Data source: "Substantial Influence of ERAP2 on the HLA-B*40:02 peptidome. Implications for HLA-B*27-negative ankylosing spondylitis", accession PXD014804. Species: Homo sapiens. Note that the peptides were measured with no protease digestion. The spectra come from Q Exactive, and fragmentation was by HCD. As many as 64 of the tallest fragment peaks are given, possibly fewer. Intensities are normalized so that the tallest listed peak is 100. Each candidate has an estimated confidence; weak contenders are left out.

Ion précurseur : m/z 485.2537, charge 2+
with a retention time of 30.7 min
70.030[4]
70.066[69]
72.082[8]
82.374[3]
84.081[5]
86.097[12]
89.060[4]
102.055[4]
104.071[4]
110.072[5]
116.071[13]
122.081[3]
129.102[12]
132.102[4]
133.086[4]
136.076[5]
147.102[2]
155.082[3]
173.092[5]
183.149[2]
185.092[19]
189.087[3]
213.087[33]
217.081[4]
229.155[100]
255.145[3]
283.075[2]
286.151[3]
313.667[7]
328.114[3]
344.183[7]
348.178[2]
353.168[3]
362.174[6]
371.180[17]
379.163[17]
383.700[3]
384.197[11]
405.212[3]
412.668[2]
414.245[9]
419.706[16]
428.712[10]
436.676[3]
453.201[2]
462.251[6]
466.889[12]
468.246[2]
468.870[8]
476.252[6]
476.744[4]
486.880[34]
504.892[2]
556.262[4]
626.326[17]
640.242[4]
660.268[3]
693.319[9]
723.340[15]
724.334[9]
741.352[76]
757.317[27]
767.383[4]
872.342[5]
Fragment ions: 70.066 = Imm-P; 84.081 = Imm-K-NH3; 86.097 = Imm-L/I; 102.055 = Imm-E; 132.102 = y1; 185.092 = internal PD-CO; 213.087 = internal PD; 229.155 = y2; 286.151 = b2; 313.667 = b5++; 328.114 = internal PDD; 344.183 = y3; 362.174 = b6-H2O++; 371.180 = b6++; 414.245 = b3; 419.706 = b7++; 476.252 = prec-H2O++; 476.744 = prec-NH3++; 556.262 = y5; 626.326 = b5; 723.340 = b6-H2O; 741.352 = b6
Leading candidate: REKPDDPL
Estimated confidence: 99%
Modified residues: none | Chemical formula: C41H68N12O15 | Calculated mass: 968.4927 Da | Error: +0.1 ppm | Cleavages seen: 5 of 7 | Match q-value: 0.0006 | Order not fixed by the main ion series: R1-E2, P4-D5